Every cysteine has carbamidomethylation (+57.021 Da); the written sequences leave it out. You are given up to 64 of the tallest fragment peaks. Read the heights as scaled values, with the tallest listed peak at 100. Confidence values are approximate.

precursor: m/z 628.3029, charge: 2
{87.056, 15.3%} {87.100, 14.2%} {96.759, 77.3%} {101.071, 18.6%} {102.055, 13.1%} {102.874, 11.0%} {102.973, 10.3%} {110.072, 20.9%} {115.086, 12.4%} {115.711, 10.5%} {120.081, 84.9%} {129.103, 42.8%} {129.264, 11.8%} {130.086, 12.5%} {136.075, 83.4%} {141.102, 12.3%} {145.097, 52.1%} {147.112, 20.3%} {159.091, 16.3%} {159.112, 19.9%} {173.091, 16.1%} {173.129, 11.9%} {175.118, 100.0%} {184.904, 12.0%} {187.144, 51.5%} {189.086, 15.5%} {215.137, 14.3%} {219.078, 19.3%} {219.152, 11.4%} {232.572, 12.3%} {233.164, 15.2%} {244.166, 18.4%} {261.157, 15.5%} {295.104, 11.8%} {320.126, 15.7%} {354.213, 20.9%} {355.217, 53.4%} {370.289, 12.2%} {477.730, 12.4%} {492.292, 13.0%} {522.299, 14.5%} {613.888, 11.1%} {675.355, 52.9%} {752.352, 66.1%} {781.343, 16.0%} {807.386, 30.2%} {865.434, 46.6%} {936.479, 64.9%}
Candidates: {"TAM[Oxidation]ALDDSLFR": "99%"}
Modified residues: oxidation on M3
Elemental formula: C53H86N14O19S
Explained intensity: 35%
Bond coverage: 6 of 10
Protein: RRM domain-containing protein (TRIADDRAFT_30657, B3S7G2)
Location: 67-77
Interpreted peaks:
| m/z | ion |
|---|---|
| 120.08 | immonium F |
| 145.10 | a2+ |
| 173.09 | b2+ |
| 175.12 | y1+ |
| 320.13 | b3+ |
| 522.30 | y4+ |
| 752.35 | y6+ |
| 865.43 | y7+ |
| 936.48 | y8+ |

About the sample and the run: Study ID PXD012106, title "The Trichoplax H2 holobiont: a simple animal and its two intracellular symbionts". Organism: Trichoplax sp. H2. Sample details: material: whole animals. The proteins had been digested by trypsin. The measurements used Q Exactive as the mass spectrometer and HCD for fragmentation.